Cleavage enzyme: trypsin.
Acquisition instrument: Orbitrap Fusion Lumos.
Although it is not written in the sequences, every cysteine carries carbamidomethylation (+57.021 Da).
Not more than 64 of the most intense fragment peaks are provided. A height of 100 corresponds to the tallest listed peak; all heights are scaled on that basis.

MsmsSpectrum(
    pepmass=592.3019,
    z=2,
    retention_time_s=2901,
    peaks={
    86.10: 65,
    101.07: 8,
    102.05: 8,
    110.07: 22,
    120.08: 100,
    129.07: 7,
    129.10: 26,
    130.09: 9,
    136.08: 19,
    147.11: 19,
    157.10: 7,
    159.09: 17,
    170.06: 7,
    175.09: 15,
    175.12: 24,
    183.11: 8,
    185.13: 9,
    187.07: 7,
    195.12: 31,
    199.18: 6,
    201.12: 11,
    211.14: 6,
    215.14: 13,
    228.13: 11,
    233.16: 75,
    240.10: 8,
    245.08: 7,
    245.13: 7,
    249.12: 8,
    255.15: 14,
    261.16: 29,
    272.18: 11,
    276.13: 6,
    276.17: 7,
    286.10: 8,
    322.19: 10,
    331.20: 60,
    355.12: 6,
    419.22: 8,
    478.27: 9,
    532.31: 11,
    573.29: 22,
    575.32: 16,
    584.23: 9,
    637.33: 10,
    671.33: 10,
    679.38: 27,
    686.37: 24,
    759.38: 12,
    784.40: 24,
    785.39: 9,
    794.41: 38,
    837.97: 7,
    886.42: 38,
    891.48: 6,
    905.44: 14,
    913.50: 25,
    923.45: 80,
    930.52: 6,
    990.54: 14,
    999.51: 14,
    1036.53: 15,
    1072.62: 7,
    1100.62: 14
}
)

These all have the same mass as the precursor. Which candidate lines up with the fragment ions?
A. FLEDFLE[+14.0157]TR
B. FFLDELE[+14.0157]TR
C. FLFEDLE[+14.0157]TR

A, FLEDFLE[+14.0157]TR.

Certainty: 0.90
Ions assigned:
175.12 → y1
276.17 → y2
419.22 → y3
532.31 → y4
679.38 → y5
794.41 → y6
923.45 → y7
1036.53 → y8
261.16 → b2
905.44 → y7-H2O
233.16 → a2
245.08 → internal-ED
86.10 → immonium L/I
102.05 → immonium E
120.08 → immonium F